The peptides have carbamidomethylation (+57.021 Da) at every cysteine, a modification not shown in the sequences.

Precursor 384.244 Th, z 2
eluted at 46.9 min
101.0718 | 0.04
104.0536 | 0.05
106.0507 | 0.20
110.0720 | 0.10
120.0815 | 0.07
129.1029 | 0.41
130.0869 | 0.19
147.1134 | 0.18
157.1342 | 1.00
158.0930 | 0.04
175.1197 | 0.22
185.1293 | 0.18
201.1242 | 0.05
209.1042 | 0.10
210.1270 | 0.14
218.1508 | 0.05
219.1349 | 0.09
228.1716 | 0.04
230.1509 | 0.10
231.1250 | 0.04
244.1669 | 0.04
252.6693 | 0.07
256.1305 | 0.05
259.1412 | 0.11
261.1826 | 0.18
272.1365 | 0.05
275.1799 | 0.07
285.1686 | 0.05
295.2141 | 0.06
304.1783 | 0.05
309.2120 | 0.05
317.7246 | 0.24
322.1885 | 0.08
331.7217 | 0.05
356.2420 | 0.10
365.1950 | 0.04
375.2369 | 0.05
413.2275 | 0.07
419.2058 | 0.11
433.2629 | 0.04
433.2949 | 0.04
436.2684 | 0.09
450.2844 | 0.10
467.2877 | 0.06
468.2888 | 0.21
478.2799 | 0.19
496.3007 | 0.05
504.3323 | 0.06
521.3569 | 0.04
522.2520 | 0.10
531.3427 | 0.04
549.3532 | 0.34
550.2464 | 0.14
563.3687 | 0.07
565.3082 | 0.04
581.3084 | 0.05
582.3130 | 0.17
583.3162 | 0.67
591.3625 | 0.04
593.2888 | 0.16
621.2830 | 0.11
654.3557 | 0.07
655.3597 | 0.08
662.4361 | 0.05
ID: VKHALIS (confidence 80%)
Neutral mass: 766.473 Da
Explained peaks:
mz,ion
106.05,y1
110.07,Imm-H
201.12,y2-H2O
210.13,b4-NH3++
219.13,y2
228.17,b2
275.18,b5++
331.72,b6++
375.24,p-H2O++
436.27,b4
521.36,a5
531.34,b5-H2O
549.35,b5
662.44,b6

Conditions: organism=Drosophila melanogaster. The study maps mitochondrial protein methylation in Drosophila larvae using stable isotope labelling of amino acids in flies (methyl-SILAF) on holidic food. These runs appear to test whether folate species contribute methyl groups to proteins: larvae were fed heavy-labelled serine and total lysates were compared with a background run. Proteins were digested with trypsin. MS/MS fragmentation: HCD.